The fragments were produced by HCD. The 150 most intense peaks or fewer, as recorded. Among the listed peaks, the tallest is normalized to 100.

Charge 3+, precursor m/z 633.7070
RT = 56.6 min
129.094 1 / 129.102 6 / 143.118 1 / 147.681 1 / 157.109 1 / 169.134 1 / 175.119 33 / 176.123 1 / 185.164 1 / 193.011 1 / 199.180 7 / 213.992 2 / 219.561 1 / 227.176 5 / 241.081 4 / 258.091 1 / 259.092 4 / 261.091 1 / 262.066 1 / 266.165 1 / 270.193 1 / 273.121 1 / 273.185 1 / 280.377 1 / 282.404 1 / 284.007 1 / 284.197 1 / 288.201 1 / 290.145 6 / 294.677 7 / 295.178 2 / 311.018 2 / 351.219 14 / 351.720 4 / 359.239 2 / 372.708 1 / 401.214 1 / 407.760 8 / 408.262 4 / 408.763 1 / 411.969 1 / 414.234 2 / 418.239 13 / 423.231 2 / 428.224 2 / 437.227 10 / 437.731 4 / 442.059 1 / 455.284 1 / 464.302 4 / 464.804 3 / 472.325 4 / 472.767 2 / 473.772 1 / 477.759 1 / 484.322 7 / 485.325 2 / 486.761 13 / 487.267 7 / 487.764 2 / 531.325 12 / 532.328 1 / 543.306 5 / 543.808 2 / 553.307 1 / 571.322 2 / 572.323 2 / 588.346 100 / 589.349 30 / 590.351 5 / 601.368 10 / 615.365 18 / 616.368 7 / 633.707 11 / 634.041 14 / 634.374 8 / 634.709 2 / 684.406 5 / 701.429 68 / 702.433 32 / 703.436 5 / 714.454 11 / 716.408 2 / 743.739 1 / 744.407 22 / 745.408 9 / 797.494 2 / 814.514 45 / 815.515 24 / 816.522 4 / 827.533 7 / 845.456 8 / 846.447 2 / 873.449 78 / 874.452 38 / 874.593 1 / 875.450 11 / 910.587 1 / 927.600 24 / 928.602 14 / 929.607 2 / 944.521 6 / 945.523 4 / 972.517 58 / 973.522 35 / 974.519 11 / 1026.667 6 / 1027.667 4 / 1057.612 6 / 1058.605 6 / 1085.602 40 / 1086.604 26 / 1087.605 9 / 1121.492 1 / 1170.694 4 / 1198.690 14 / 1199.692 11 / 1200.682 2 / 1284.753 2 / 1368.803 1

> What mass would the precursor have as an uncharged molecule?
From (m/z − 1.00728) × 3 we get 1898.099 Da.

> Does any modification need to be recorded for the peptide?
Modifications to report: none.

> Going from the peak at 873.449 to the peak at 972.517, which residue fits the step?
It works out to 99.068, which fits valine (V) (residue mass 99.068).

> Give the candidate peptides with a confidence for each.
RLTLMEEVLLLGLKDR (99%)

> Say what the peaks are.
157.11 y1-H2O; 175.12 y1; 176.12 y1 iso1; 199.18 internal LL-CO; 227.18 internal LL; 241.08 internal EE-H2O; 259.09 internal EE; 261.09 internal ME; 266.17 y4++; 270.19 b2; 273.12 y2-NH3; 284.20 internal LLG; 290.15 y2; 294.68 y5++; 295.18 y5++ iso1; 351.22 y6++; 351.72 y6++ iso1; 372.71 b6++; 401.21 y3-NH3; 407.76 y7++; 408.26 y7++ iso1; 408.76 y7++ iso2; 414.23 internal GLKD; 418.24 y3; 428.22 b7-H2O++; 437.23 b7++; 437.73 b7++ iso1; 455.28 internal EVLL; 464.30 y8++; 464.80 y8++ iso1; 477.76 b8-H2O++; 484.32 b4; 485.33 b4 iso1; 486.76 b8++; 487.27 b8++ iso1; 487.76 b8++ iso2; 531.33 y4; 532.33 y4 iso1; 543.31 b9++; 543.81 b9++ iso1; 571.32 y5-NH3; 588.35 y5; 589.35 y5 iso1; 590.35 y5 iso2; 615.37 b5; 616.37 b5 iso1; 633.71 precursor+++; 634.04 precursor+++ iso1; 634.37 precursor+++ iso2; 634.71 precursor+++ iso3; 684.41 y6-NH3; 701.43 y6; 702.43 y6 iso1; 703.44 y6 iso2; 716.41 a6; 744.41 b6; 745.41 b6 iso1; 797.49 y7-NH3; 814.51 y7; 815.52 y7 iso1; 816.52 y7 iso2; 845.46 a7; 873.45 b7; 874.45 b7 iso1; 875.45 b7 iso2; 927.60 y8; 928.60 y8 iso1; 929.61 y8 iso2; 944.52 a8; 945.52 a8 iso1; 972.52 b8; 973.52 b8 iso1; 974.52 b8 iso2; 1026.67 y9; 1027.67 y9 iso1; 1057.61 a9; 1085.60 b9; 1086.60 b9 iso1; 1087.61 b9 iso2; 1170.69 a10; 1198.69 b10; 1199.69 b10 iso1; 1284.75 y11; 1368.80 b12

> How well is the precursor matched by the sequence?
Taking 633.7080 as the calculated m/z, the error equals -1.6 ppm.

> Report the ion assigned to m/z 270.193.
m/z 270.193 is labelled b2, which refers to the first 2 residues (RL), charge 1+.